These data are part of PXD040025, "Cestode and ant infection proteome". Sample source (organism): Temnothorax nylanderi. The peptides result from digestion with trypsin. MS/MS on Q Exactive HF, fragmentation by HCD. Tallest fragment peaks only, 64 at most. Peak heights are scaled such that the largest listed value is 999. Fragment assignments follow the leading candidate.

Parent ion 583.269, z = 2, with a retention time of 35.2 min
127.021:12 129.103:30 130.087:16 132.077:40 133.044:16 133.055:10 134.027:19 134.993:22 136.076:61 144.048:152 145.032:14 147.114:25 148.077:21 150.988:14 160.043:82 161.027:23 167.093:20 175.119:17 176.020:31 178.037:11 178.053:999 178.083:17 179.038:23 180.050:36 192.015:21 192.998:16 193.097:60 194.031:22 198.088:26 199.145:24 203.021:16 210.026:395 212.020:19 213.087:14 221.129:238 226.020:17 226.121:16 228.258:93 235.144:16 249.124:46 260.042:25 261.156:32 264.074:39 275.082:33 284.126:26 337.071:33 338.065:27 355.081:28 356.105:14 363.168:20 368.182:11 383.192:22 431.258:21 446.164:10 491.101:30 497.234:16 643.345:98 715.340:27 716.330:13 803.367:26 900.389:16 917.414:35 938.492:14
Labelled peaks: 147.114 (y1), 261.156 (y2), 431.258 (y4), 643.345 (y6), 803.367 (y7), 917.414 (y8), 249.124 (b2), 363.168 (b3), 129.103 (y1-H2O), 130.087 (y1-NH3), 900.389 (y8-NH3), 221.129 (a2), 133.044 (immonium C(cam))
Peptide matches:
1. TFNC[+57.0215]PDAVNK | 0.99
Calculated monoisotopic mass: 1164.5234 Da
Explained intensity: 18%
Backbone bonds with an ion: 6 of 9
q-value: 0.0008
Stretches of unproven order: T1-F2, P5-D6, A7-V8